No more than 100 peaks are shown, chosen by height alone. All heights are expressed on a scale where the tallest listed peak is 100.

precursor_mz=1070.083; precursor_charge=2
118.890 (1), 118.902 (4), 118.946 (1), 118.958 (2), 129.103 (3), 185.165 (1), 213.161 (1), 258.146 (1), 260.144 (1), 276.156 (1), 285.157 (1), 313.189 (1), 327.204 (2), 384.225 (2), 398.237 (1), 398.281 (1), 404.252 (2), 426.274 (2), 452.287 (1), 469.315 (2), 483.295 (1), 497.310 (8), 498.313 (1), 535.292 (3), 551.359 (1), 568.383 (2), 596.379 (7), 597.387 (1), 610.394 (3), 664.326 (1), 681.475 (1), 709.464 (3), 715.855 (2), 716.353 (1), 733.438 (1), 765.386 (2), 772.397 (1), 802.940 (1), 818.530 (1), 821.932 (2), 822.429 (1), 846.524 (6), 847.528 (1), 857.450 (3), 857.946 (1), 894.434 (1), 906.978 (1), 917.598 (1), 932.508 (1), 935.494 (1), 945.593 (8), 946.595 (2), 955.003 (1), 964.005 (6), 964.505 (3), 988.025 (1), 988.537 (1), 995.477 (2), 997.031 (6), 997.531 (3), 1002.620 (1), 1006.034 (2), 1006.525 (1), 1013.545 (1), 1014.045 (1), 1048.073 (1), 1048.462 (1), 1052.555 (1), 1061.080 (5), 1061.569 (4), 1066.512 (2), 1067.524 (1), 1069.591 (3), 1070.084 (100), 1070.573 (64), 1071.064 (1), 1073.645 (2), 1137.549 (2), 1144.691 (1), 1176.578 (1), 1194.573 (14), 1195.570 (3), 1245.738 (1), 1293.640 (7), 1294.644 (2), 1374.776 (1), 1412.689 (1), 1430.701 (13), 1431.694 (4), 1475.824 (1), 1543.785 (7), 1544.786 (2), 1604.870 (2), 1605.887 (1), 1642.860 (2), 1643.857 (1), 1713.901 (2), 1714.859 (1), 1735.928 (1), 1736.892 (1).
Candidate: LVGGVAVIHVGAATETEMKEK
Conf.: 0.99
Formula: C93H159N25O30S
Calculated mass: 2138.1405 Da
Explained intensity: 74%
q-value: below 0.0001
Protein match: Chaperonin GroEL (groEL, Q72AL6)
Neutral mass: 2138.151 Da
Fragment assignments:
276.156	y2
404.252	y3
535.292	y4
765.386	y6
894.434	y7
995.477	y8
1066.512	y9
1137.549	y10
1194.573	y11
1293.640	y12
1430.701	y13
715.855	y13^2
1543.785	y14
772.397	y14^2
1642.860	y15
821.932	y15^2
1713.901	y16
857.450	y16^2
906.978	y17^2
935.494	y18^2
964.005	y19^2
1013.545	y20^2
213.161	b2
327.204	b4
426.274	b5
497.310	b6
596.379	b7
709.464	b8
846.524	b9
945.593	b10
1002.620	b11
1073.645	b12
1144.691	b13
1245.738	b14
1374.776	b15
1475.824	b16
1604.870	b17
802.940	b17^2
1735.928	b18
932.508	b19^2
997.031	b20^2
129.103	y1-H2O
258.146	y2-H2O
1412.689	y13-H2O
955.003	y19-H2O^2
988.025	b20-H2O^2
185.165	a2
398.281	a5
469.315	a6
568.383	a7
818.530	a9
917.598	a10
1061.080	precursor-H2O^2
1070.084	precursor^2
260.144	internal MK
285.157	internal GGVA
313.189	internal VGGV
498.313	b6 iso1
597.387	b7 iso1
716.353	y13^2 iso1
822.429	y15^2 iso1
847.528	b9 iso1
857.946	y16^2 iso1
946.595	b10 iso1
964.505	y19^2 iso1
997.531	b20^2 iso1
1014.045	y20^2 iso1
1067.524	y9 iso1
1195.570	y11 iso1
1294.644	y12 iso1
1431.694	y13 iso1
1544.786	y14 iso1
1605.887	b17 iso1
1643.857	y15 iso1

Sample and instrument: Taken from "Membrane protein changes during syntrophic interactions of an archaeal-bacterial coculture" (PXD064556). The study covers Nitratidesulfovibrio vulgaris str. Hildenborough and Methanococcus maripaludis S2. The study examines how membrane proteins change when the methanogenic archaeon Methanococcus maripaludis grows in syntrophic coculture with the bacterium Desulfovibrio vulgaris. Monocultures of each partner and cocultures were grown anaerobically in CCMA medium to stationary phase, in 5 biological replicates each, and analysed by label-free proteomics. The sample: material: whole cells; medium: CCMA medium, anaerobic, 37 °C; time: stationary phase. The protease used was trypsin. Mass spectrometer Orbitrap Exploris 480, fragmentation HCD.